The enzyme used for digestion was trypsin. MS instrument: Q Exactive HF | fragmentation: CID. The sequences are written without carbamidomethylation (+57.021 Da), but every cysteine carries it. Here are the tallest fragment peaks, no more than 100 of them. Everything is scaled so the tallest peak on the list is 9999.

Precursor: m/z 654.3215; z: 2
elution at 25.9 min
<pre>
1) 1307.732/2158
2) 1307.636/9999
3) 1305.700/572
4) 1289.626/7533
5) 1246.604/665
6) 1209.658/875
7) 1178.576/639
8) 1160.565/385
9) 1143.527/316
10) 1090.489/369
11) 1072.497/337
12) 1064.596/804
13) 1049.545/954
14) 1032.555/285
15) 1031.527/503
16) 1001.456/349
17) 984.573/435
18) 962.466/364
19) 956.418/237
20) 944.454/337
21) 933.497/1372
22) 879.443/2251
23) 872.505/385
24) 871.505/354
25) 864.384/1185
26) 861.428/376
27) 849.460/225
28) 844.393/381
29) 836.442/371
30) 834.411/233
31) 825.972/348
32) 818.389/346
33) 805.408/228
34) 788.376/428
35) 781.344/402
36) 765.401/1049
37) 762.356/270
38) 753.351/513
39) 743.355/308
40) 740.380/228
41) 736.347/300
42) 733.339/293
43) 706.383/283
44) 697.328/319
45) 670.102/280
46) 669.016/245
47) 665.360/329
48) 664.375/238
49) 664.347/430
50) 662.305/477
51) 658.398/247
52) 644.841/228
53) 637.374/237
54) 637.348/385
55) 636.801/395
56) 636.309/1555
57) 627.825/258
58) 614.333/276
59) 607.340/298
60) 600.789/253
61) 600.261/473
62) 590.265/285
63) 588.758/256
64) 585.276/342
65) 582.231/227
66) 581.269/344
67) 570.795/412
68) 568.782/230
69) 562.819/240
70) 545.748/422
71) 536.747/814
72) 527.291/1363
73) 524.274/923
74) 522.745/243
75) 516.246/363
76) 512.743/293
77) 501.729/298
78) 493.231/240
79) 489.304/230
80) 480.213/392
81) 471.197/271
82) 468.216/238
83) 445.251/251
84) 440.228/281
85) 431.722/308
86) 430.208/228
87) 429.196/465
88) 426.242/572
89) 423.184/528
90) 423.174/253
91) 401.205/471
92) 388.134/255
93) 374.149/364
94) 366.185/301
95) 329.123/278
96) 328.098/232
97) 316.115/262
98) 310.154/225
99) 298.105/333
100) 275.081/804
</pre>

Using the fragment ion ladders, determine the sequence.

Precursor at m/z 654.3215 and 2+, hence neutral mass 1306.628 Da.

y ladder, starting at 19.018 for water plus a proton, read from the C-terminus:
y 426.242: +407.224 = a stretch of undetermined residues
y 527.291: +101.049 = T
y 664.347: +137.056 = H
y 765.401: +101.054 = T
y 879.443: +114.042 = N
y 1049.545: +170.102 = a gap (could be A + V, or G + L/I, in either order)
y 1178.576: +129.031 = E
Remaining mass between the last y ion and MH+: 129.06 = E

b series read N-terminus first; origin at a proton (1.007):
b 316.115: +315.108 = a gap (could be E + W, in either order)
b 429.196: +113.081 = L/I
b 781.344: +352.148 = a stretch of undetermined residues
b 1090.489: +309.145 = a stretch of undetermined residues
MH+ less water exceeds the last b ion by 199.14, corresponding to a gap (could be A + K, in either order)

The complement of y 1049.545 lies 57.02 from b 316.115: G
The complement of y 426.242 lies 208.09 from b 1090.489: a gap (could be A + H, in either order)

Partial sequence: EEGLNTHT[208.09 Da][199.14 Da]. I and L are not distinguished.

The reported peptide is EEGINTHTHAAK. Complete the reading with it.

208.09: HA, 208.096 by calculation
199.14: AK, 199.132 by calculation
Whole peptide: calculated 1306.627 Da, measured 1306.628.

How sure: 99%
Annotated peaks: [(1307.636, "p"), (879.443, "y8"), (527.291, "y5"), (864.384, "b8-H2O"), (765.401, "y7"), (1049.545, "y10"), (536.747, "b10-H2O^2"), (1178.576, "y11"), (426.242, "y4"), (753.351, "a7"), (1031.527, "y10-H2O"), (401.205, "a4"), (429.196, "b4"), (664.347, "y6"), (545.748, "b10^2"), (781.344, "b7"), (1160.565, "y11-H2O"), (861.428, "y8-H2O"), (1090.489, "b10"), (1001.456, "b9-H2O"), (581.269, "b11^2"), (1072.497, "b10-H2O"), (298.105, "b3-H2O"), (1143.527, "b11-H2O"), (440.228, "y8^2"), (316.115, "b3")]